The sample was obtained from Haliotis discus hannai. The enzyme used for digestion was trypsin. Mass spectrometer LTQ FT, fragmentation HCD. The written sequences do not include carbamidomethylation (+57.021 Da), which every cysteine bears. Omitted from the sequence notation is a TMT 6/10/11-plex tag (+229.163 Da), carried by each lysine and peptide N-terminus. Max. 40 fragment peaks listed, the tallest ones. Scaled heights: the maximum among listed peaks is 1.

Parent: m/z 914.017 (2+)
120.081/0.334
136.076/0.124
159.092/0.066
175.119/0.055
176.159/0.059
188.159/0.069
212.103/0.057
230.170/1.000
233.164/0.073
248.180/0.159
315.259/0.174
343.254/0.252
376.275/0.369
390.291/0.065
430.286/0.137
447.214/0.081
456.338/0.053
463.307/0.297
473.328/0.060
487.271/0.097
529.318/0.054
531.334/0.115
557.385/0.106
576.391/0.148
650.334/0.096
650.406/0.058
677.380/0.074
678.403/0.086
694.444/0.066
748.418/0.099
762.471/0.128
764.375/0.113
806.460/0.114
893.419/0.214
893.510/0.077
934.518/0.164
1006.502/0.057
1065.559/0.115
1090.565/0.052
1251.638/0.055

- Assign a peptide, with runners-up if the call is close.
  {"LSTFQQMWISK": "99%"}

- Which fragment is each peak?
  376.275 y1 +K, 463.307 y2 +S, 576.391 y3 +I, 762.471 y4 +W, 893.510 y5 +M, 343.254 b1 +L, 430.286 b2 +S, 531.334 b3 +T, 678.403 b4 +F, 806.460 b5 +Q, 934.518 b6 +Q, 1065.559 b7 +M, 1251.638 b8 +W, 315.259 a1, 650.406 a4, 120.081 Imm-F, 159.092 Imm-W, 230.170 tag ion

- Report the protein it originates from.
  Beta-actin (A0A8G1M2U6), residues 352 to 362; it is shared, with other genes numbering 1.

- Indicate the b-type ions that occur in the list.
  b1, b2, b3, b4, b5, b6, b7 and b8.

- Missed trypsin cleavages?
  No, none.